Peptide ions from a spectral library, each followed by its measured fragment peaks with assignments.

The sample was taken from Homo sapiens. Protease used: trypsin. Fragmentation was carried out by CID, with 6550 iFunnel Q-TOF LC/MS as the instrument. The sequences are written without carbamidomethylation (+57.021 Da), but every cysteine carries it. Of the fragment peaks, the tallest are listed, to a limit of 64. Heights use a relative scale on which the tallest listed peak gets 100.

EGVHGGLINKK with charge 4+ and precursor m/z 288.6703
69.070 3
70.065 5
72.080 10 imm V
84.044 37 imm E-H2O
84.080 4 imm K-NH3
85.082 6
86.096 57 imm L/I
87.055 7 imm N
88.037 3
90.975 4
110.071 16 imm H
113.074 3
115.123 5
129.103 16 y1-H2O+
138.107 3 y2++
141.067 4
147.113 8 y1+
166.062 3
169.062 3 b2-H2O+
183.112 4
184.107 3
203.098 9 b4-H2O++
217.619 5
218.819 3
220.932 4
221.097 3
226.116 3
232.105 3
239.808 10
240.138 10
251.671 3 y4++
252.107 3 internal-HGG
254.647 3
273.773 3
279.091 3
279.116 4
279.189 3
279.910 8
284.166 100 p-H2O++++
284.233 3
284.416 44 p-NH3++++
308.211 3 y5++
311.183 4
318.668 3
322.528 6 y9+++
323.210 4
324.177 3
332.119 3
341.541 18 y10+++
342.201 2
351.175 3 internal-GVHG
365.227 3
365.735 4
370.218 4
377.190 3
382.716 4
389.247 9 y3+
433.760 4 y8++
434.263 4 y8++ 13C
434.778 3
503.335 3
519.229 9 b6-H2O+
522.289 4
632.309 3 b7-H2O+
ID confidence: confident

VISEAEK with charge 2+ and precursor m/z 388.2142
56.047 2
60.044 4 imm S
67.053 3
70.065 6
72.080 100 imm V
84.042 2 imm E-H2O
84.079 4 imm K-NH3
85.063 2
86.057 2
86.096 57 imm L/I
102.053 3 imm E
129.100 4 y1-H2O+
130.086 8 y1-NH3+
136.071 3
147.111 12 y1+
169.109 2
172.069 2
175.114 3
185.164 82 a2+
189.082 3
199.068 3
201.085 4 internal-EA
201.123 3 internal-IS
213.158 35 b2+
217.083 6
218.112 2
219.098 2
223.569 3
230.120 3
240.130 2
252.099 2
257.142 3
258.142 4 y2-H2O+
276.154 10 y2+
282.137 1 y5++
282.178 3 b3-H2O+
288.116 7 internal-SEA
289.658 2
291.163 6
333.183 4
347.189 8 y3+
348.200 3
353.632 2
369.046 2
382.542 3
382.867 3
383.184 2
402.687 4
417.162 3 internal-SEAE
445.516 3
448.245 4
467.270 2
473.759 1
476.232 4 y4+
481.250 2
515.248 2
516.219 2
545.262 2 y5-H2O+
562.275 2
563.266 74 y5+
565.262 1
565.289 2
599.296 1
676.348 12 y6+
ID confidence: confident

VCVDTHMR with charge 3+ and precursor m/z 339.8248
55.054 2
59.048 3
70.064 2
72.080 100 imm V
84.044 1
86.096 4
91.054 3
100.023 1
110.070 4 imm H
117.018 2
117.100 5
120.079 3
133.043 3 imm C(cam)
134.044 1
143.118 3
158.090 1 y1-NH3+
169.094 3
175.118 3 y1+
177.101 3
187.087 2
195.116 1
215.083 3
215.101 2 internal-VD
221.538 2
222.111 2 y3++
223.314 1
232.110 11 a2+
234.109 2
235.106 1
243.079 6
249.156 1
253.790 3
260.107 8 b2+
261.107 2
264.663 2
272.633 11 y4++
301.671 1
303.193 1
303.686 1
306.159 7 y2+
312.201 1
327.794 3
330.148 6 y5++
331.667 2
333.824 2 p-H2O+++
333.848 3
357.123 1
357.190 1
370.673 3 y6-H2O++
370.937 1
375.131 4 internal-CVD
379.682 12 y6++
426.754 2
438.562 2
443.214 5 y3+
450.687 4 y7-H2O++
451.179 3 y7-NH3++
459.698 22 y7++
474.205 1 b4+
475.203 2
520.249 1
544.257 3 y4+
565.253 2
659.292 10 y5+
ID confidence: confident